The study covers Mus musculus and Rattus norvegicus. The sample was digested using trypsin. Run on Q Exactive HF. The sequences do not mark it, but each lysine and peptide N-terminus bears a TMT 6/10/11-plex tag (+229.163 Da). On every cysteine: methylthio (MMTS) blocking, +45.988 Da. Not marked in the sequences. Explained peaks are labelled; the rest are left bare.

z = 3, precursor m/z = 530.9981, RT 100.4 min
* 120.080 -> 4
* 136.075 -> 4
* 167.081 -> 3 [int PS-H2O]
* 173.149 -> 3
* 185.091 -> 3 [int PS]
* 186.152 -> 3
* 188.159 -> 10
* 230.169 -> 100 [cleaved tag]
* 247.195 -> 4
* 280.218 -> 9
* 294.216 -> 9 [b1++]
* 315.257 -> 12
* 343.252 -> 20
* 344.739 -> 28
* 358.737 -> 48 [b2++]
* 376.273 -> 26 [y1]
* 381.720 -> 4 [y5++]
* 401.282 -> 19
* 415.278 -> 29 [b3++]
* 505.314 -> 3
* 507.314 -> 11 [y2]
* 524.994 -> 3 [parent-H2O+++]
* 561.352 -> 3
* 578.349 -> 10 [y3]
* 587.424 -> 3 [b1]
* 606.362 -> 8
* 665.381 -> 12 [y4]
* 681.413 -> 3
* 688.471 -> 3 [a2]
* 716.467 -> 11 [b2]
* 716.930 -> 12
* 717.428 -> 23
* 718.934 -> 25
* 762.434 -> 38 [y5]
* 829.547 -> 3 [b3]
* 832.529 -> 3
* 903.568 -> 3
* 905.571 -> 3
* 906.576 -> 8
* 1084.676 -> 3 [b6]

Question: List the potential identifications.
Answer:
1) KELPSAMK (confidence 99%)

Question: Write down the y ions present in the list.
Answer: y1, y2, y3, y4 and y5.

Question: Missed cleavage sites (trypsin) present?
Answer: Number missed: 1, directly after K1.

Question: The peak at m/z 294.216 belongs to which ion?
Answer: Ion: b1++. m/z: 294.216. Corresponds to the first residue (K), charge 2+.

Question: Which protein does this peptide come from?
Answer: Annexin A2 (Anxa2, Q07936, Rattus norvegicus), residues 81 to 88.